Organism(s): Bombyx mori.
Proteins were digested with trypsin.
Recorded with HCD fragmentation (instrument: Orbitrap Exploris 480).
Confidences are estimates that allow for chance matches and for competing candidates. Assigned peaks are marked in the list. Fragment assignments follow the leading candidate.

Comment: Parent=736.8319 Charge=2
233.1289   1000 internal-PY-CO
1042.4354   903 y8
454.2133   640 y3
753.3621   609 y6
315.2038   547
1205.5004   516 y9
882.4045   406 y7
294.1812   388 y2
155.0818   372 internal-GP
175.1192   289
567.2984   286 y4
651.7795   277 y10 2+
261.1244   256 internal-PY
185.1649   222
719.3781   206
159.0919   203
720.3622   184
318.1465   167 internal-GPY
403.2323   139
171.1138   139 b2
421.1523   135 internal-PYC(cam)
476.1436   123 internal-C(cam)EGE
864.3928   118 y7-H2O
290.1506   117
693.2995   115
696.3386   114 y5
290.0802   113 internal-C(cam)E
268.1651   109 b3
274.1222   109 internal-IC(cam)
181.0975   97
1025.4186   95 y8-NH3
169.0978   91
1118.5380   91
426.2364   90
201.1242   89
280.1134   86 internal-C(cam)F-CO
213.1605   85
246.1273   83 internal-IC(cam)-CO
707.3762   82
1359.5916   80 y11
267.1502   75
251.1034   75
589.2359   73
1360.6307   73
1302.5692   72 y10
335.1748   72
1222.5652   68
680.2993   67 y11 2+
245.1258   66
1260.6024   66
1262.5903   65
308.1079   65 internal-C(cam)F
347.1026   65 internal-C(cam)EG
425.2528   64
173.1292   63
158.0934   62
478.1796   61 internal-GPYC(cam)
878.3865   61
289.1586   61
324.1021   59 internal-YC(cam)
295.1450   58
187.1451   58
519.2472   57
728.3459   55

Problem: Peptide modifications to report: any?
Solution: Yes (carbamidomethylation on C5 and carbamidomethylation on C10).

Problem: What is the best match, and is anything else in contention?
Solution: LGPYC(cam)EGEIC(cam)FK
P(correct): 0.99

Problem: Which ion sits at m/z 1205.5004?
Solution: Ion: y9. m/z: 1205.5004. Corresponds to the last 9 residues (YCEGEICFK), charge 1+.

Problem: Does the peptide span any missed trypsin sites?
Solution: No missed cleavages.